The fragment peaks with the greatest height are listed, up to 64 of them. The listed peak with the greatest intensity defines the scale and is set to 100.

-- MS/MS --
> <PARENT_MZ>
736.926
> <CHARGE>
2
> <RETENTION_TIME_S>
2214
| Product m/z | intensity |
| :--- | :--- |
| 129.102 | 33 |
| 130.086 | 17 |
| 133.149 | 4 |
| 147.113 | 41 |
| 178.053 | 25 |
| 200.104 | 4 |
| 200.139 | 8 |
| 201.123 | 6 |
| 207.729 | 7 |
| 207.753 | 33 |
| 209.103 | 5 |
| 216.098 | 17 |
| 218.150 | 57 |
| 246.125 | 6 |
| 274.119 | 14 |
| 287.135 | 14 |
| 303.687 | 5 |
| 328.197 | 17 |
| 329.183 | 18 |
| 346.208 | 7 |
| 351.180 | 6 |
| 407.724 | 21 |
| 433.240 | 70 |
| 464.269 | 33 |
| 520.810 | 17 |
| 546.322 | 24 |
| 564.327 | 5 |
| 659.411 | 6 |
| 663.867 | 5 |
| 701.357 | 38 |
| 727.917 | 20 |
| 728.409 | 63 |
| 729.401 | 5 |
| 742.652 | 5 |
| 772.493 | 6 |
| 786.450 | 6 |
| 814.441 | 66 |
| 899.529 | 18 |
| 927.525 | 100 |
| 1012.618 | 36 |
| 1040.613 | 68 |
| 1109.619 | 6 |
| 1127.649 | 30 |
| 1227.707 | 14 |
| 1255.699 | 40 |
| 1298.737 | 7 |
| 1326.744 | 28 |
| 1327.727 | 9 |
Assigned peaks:
b8 927.525
y4 433.240
b9 1040.613
b7 814.441
p-17^2 728.409
y2 218.150
y1 147.113
b11 1255.699
b6 701.357
a9 1012.618
b8^2 464.269
y1-18 129.102
b10 1127.649
b12 1326.744
y5 546.322
b7^2 407.724
p-18^2 727.917
a8 899.529
y3-17 329.183
int SQ 216.098
b9^2 520.810
y3-18 328.197
y1-17 130.086
a11 1227.707
int SQA 287.135
y2-18 200.139
y12-18 1298.737
y3 346.208
y7 772.493
y2-17 201.123
b10-18 1109.619
y6 659.411
a7 786.450
b6^2 351.180
b12^2 663.867
b10^2 564.327
int QA 200.104
Leading candidate: RSQTVEIIISQAK, probability 99%
Elemental formula: C63H113N19O21; Matched intensity: 89%; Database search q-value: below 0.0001; Protein's organism: Amycolatopsis mediterranei; Measured neutral mass: 1471.837 Da; Order not fixed by the main ion series: R1-E6

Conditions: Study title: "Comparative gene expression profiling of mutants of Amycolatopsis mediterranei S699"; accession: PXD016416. The origin of the sample is Amycolatopsis mediterranei S699. The proteins underwent trypsin digestion. The data come from Q Exactive.